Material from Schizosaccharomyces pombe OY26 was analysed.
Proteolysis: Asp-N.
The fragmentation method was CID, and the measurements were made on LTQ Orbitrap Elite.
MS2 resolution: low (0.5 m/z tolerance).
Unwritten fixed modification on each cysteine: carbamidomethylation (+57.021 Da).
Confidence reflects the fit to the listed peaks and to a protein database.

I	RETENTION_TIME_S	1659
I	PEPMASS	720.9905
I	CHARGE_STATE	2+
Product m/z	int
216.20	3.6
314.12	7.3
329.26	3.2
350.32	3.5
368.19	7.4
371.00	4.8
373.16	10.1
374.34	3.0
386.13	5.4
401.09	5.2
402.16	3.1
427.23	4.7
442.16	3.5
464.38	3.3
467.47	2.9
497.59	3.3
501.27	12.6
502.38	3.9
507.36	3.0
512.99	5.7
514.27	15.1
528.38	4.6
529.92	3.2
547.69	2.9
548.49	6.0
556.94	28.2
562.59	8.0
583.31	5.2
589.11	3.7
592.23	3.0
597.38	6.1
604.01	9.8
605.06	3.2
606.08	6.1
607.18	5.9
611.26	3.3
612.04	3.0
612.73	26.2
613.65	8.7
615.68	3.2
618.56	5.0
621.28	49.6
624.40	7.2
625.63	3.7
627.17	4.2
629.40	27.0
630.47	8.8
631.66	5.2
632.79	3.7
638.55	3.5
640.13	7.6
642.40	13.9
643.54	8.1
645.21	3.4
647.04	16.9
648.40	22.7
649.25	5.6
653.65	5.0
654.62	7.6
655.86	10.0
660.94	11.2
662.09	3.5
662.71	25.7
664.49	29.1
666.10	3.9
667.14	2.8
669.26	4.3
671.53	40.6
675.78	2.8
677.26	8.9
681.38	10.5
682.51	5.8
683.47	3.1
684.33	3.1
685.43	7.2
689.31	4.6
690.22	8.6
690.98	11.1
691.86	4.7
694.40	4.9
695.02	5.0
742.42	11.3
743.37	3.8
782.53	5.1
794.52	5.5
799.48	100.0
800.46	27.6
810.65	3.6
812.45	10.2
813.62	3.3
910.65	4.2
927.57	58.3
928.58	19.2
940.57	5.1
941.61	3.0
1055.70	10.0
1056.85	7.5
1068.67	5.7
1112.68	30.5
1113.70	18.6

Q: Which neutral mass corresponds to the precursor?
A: Result 1439.966 Da; calc: (m/z − 1.00728) × 2.

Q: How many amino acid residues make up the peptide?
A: 13 residues in total.

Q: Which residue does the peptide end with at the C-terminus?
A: Valine, V.

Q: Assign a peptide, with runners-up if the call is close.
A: LSKGKKGIKKRVV (prob. 99%)

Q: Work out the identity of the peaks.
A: y3 373.16; y4 501.27; y5 629.40; y6 742.42; y7 799.48; y8 927.57; y9 1055.70; y10 1112.68; y10²⁺ 556.94; y11²⁺ 621.28; y12²⁺ 664.49; b3 329.26; b4 386.13; b5 514.27; b6 642.40; b8 812.45; b9 940.57; b10 1068.67; b4-H2O 368.19; b6-H2O 624.40; b7-H2O 681.38; b8-H2O 794.52; y3 isotope 374.34; y4 isotope 502.38; y5 isotope 630.47; b7-H2O isotope 682.51; y6 isotope 743.37; y7 isotope 800.46; b8 isotope 813.62; y8 isotope 928.58; b9 isotope 941.61; y9 isotope 1056.85; y10 isotope 1113.70